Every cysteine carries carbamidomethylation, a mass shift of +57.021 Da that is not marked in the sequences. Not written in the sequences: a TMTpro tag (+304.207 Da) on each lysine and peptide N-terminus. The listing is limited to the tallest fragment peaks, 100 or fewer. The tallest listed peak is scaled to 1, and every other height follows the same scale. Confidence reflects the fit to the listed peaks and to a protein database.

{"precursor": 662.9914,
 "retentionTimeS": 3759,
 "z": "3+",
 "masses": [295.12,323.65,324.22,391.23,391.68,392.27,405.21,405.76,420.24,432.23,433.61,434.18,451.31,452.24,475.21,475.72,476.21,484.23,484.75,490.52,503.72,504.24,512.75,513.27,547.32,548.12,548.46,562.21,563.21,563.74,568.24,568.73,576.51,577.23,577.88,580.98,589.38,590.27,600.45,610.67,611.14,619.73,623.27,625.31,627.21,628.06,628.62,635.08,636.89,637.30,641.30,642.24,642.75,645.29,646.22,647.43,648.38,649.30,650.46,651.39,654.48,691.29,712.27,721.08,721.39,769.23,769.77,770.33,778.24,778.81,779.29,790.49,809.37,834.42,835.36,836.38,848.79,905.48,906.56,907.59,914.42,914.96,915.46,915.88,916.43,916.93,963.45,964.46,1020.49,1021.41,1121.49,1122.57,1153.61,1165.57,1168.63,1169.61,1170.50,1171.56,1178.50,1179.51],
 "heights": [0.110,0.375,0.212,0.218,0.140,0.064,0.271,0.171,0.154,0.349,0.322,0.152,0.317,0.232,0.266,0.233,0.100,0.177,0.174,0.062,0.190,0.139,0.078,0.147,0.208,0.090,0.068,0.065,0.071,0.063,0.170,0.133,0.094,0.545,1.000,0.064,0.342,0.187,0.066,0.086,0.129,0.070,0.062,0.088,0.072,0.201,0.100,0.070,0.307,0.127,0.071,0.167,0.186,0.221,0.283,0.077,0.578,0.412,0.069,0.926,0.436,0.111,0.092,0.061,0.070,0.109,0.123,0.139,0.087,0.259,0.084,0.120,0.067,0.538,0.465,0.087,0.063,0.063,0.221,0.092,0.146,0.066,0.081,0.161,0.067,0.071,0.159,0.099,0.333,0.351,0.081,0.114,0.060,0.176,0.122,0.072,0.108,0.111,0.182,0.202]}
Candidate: FHGYGTGEWTDSAVR - 99%
Modifications: only the fixed ones | Formula: C83[13C]7H128N22[15N]2O27 | Monoisotopic mass: 1985.9556 Da | Explained intensity: 27% | Bonds covered: 10 of 14 | Observed mass: 1985.952 Da | Order taken from the database: F1-H2, S12-R15
Explained peaks:
432.23,y4
547.32,y5
648.38,y6
834.42,y7
963.45,y8
1020.49,y9
1121.49,y10
1178.50,y11
589.38,b2
323.65,b3++
809.37,b4
405.21,b4++
433.61,b5++
484.23,b6++
1153.61,b8
577.23,b8++
721.08,b10++
548.12,y5 isotope
964.46,y8 isotope

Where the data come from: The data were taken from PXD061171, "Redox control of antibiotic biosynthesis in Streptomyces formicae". Taxonomy: Streptomyces formicae. Sample details: material: whole-cell biomass; medium: SFM agar; time: 5 days growth. The protease here was trypsin. Peptides were fragmented with CID and the spectra were recorded on Orbitrap Eclipse. The fragment scans are low resolution (about ±0.5 m/z).